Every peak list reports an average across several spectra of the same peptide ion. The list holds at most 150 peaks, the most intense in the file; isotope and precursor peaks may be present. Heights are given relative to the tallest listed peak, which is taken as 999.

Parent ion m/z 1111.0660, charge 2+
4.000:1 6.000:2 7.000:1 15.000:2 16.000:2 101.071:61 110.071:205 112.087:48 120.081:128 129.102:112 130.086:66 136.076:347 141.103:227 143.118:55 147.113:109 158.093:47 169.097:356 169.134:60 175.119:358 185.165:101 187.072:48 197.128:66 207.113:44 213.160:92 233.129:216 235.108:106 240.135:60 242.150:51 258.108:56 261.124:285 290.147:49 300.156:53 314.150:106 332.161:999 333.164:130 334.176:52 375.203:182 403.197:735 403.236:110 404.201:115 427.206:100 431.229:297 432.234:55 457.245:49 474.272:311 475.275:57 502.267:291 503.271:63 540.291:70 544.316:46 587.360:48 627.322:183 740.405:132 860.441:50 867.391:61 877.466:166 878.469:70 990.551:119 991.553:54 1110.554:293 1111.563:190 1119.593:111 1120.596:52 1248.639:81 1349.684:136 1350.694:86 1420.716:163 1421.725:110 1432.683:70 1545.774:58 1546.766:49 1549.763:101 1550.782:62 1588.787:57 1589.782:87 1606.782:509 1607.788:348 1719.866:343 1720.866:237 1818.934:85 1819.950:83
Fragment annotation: 175.12: y1 +R | 290.15: y2 +D | 427.21: y3 +H | 540.29: y4 +L | 627.32: y5 +S | 740.41: y6 +L | 877.47: y7 +H | 990.55: y8 +L | 1119.59: y9 +E | 1248.64: y10 +E | 1349.68: y11 +T | 1420.72: y12 +A | 1549.76: y13 +E | 1606.78: y14 +G | 1719.87: y15 +I | 860.44: y15²⁺ | 1818.93: y16 +V | 169.10: b2 +AP | 332.16: b3 +Y | 403.20: b4 +A | 502.27: b5 +V | 158.09: y1-NH3 | 1588.79: y14-H2O | 314.15: b3-H2O | 141.10: a2 | 375.20: a4 | 474.27: a5 | 185.17: internal VI-CO | 187.07: internal GE | 207.11: internal YA-CO | 213.16: internal VI | 233.13: internal PY-CO | 235.11: internal YA | 258.11: internal GEA | 261.12: internal PY | 300.16: internal IGE | 334.18: internal YAV | 431.23: internal PYAV | 544.32: internal PYAVI | 110.07: Imm-H | 112.09: Imm-R-NH3 | 136.08: Imm-Y | 333.16: b3 iso1 | 404.20: b4 iso1 | 432.23: internal PYAV iso1 | 475.28: a5 iso1 | 503.27: b5 iso1 | 878.47: y7 iso1 | 991.55: y8 iso1 | 1120.60: y9 iso1 | 1350.69: y11 iso1 | 1421.73: y12 iso1 | 1550.78: y13 iso1 | 1589.78: y14-H2O iso1 | 1607.79: y14 iso1 | 1720.87: y15 iso1 | 1819.95: y16 iso1
Plausible peptides:
1) APYAVIGEATEELHLSLHDR (secure)
Formula: C98H153N27O32
Matched intensity: 85%
Protein: Phosphoribosylformylglycinamidine synthase (purL, P15254)
Protein's organism: Escherichia coli
Order not shown by the fragments: A1-P2

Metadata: Species of origin: Escherichia coli. The experiment used HCD for fragmentation.